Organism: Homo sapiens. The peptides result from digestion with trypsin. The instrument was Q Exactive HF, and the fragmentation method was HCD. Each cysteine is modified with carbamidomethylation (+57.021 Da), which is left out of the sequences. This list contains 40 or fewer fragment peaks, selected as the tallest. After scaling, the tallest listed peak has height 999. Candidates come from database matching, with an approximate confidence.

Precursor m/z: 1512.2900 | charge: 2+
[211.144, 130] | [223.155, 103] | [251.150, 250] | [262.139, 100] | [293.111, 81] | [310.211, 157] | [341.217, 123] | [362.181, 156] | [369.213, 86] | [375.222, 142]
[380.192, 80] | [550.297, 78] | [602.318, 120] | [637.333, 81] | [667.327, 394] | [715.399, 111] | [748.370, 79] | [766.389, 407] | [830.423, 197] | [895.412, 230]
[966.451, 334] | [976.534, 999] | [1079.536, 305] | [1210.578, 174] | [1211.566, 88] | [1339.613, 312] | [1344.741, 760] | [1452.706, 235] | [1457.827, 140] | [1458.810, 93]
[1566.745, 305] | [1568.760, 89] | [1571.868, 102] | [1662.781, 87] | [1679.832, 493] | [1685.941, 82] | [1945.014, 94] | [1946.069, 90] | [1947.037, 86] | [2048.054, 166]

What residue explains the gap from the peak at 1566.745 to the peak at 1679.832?
Spacing 113.087 -> leucine or isoleucine (L/I), residue mass 113.084.

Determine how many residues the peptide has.
It contains 27 residues.

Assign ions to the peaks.
* 211.144 = internal-LP
* 223.155 = a2
* 251.150 = b2
* 262.139 = y2
* 293.111 = internal-YE
* 310.211 = internal-PIV
* 341.217 = internal-LNL
* 362.181 = b3-H2O
* 369.213 = internal-LPTG
* 375.222 = y3
* 380.192 = b3
* 550.297 = b5
* 602.318 = internal-PIVYE
* 637.333 = b6
* 667.327 = y5
* 715.399 = internal-PIVYEL
* 748.370 = b7-H2O
* 766.389 = y6
* 895.412 = b8
* 966.451 = b9
* 976.534 = y8
* 1079.536 = b10
* 1210.578 = b11
* 1339.613 = b12
* 1344.741 = y12
* 1452.706 = b13
* 1457.827 = y13
* 1566.745 = b14
* 1571.868 = y14
* 1662.781 = b15-NH3
* 1679.832 = b15
* 1945.014 = y17
* 2048.054 = b19

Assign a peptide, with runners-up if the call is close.
HLEGLSEEAIMELNLPTGIPIVYELDK
Confidence: high
Lower-ranked matches: -

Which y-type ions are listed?
y2, y3, y5, y6, y8, y12, y13, y14 and y17.

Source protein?
Phosphoglycerate mutase 1 (PGAM1, P18669), residues 196 to 222.

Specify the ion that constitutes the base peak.
Peak at m/z 976.534, assigned y8: the last 8 residues (PIVYELDK), charge 1+.

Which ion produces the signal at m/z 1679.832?
m/z 1679.832 represents b15, namely the first 15 residues (HLEGLSEEAIMELNL), charge 1+.